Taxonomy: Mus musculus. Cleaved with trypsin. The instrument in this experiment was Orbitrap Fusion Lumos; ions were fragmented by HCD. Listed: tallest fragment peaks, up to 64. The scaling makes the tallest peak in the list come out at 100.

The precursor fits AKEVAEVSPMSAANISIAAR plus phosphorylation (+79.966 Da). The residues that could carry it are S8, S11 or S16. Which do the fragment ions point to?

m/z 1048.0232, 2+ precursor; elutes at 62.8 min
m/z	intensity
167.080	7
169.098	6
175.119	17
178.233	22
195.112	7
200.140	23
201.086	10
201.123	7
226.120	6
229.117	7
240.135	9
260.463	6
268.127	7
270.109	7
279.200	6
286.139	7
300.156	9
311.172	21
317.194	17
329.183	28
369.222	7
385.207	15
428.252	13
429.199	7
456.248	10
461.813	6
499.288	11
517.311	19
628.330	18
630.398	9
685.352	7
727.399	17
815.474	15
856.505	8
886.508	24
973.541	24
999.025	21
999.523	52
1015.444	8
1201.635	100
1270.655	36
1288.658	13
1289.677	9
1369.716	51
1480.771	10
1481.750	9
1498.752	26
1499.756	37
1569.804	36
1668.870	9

Judged by y10 at 973.541 and y12 at 1201.635, the fit is to S8 and not to S11. ion(s): y9 at 886.508, y10 at 973.541 and y12 at 1201.635 | fits: S8 | does not fit: S16. Site = S8; peptide = AKEVAEVS[+79.9663]PMSAANISIAAR.

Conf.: near certain, 99%
Identified fragments: [(175.119, "y1"), (200.140, "b2"), (201.086, "AE internal"), (201.123, "IS internal"), (229.117, "EV internal"), (300.156, "EVA internal"), (311.172, "b3-H2O"), (317.194, "y3"), (329.183, "b3"), (428.252, "b4"), (429.199, "EVAE internal"), (499.288, "b5"), (517.311, "y5"), (628.330, "b6"), (630.398, "y6"), (727.399, "b7"), (815.474, "y8"), (886.508, "y9"), (973.541, "y10"), (999.025, "p-H3PO4^2"), (1201.635, "y12"), (1270.655, "y13-H3PO4"), (1369.716, "y14-H3PO4"), (1569.804, "y16-H3PO4"), (1668.870, "y17-H3PO4")]